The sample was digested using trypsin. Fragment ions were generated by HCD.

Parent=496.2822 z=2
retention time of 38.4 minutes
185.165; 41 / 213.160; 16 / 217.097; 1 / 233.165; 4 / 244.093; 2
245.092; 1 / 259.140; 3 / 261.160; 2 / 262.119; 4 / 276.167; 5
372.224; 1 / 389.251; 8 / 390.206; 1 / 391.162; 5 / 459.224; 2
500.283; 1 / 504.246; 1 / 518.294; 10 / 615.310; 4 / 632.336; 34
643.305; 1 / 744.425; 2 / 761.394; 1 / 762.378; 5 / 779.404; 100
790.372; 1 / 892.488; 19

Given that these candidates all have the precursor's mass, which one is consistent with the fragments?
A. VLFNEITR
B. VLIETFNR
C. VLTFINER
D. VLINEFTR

Option A. Matched b and y ions by option: 8 for A, 4 for B, 4 for C and 5 for D.

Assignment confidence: 99%
Identified fragments: 185.165 a2, 213.160 b2, 233.165 internal LF-28, 244.093 internal NE, 259.140 y2-17, 261.160 internal LF, 262.119 internal FN, 276.167 y2, 372.224 y3-17, 389.251 y3, 390.206 y6(2+), 391.162 internal FNE, 500.283 y4-18, 504.246 internal LFNE, 518.294 y4, 615.310 y5-17, 632.336 y5, 761.394 y6-18, 762.378 y6-17, 779.404 y6, 892.488 y7